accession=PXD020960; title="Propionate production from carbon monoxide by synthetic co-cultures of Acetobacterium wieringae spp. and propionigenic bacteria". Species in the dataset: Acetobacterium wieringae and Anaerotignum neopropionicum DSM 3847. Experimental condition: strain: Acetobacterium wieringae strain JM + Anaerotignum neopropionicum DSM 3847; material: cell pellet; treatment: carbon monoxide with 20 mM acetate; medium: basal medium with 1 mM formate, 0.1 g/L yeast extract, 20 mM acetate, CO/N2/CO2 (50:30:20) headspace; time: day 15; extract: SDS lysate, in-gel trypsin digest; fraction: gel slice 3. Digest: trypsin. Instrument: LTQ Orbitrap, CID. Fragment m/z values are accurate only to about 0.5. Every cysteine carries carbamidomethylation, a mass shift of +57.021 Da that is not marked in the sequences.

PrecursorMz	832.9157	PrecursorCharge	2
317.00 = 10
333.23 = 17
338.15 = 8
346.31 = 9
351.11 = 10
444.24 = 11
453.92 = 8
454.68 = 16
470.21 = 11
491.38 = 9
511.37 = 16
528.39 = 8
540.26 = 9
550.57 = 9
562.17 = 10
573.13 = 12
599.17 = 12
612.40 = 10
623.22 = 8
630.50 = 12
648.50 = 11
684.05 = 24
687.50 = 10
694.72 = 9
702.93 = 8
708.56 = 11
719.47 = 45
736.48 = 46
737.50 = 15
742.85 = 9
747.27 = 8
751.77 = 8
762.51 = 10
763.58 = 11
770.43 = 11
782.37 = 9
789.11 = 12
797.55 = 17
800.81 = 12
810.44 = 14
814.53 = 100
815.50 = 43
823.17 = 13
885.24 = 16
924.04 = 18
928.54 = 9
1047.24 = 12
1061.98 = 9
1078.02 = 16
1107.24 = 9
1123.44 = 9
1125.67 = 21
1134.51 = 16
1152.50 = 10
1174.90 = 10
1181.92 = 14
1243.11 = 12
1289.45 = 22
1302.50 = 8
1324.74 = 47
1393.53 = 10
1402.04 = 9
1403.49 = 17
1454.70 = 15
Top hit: NIIGDM[Oxidation]ELDATLTSR [99%]
Mods: oxidation on M6
Chemical formula: C68H117N19O27S
Theoretical neutral mass: 1663.8087 Da
Matched intensity: 17%
Backbone bonds with an ion: 7 of 14
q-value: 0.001
Order not shown by the fragments: N1-I2, G4-D5, M6-L8, A10-L12, S14-R15
Ions assigned: [(648.50, "y(6)"), (763.58, "y(7)"), (1152.50, "y(10)"), (1324.74, "y(12)"), (719.47, "y(13) 2+"), (1302.50, "b(12)"), (1403.49, "b(13)"), (1134.51, "y(10)-H2O")]